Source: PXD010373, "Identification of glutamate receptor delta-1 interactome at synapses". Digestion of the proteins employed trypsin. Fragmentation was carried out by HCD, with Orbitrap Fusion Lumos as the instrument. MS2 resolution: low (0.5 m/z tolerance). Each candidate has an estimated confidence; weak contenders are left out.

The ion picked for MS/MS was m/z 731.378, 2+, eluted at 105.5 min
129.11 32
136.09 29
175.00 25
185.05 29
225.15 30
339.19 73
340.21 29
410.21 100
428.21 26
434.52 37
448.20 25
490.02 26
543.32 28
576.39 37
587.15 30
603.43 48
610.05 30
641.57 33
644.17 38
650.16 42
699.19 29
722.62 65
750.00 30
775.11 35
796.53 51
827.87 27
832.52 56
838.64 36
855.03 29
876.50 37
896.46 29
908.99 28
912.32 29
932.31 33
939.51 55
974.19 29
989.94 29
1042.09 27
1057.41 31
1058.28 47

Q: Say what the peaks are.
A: 175.00 is y1, 448.20 is y3, 838.64 is y6, 939.51 is y7, 339.19 is b3, 410.21 is b4, 543.32 is y4-H2O, 722.62 is parent-H2O 2+, 136.09 is immonium Y

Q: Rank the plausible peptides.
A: (pyro)-QVQALTNYLWSR
Match confidence: high

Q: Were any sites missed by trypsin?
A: None were missed.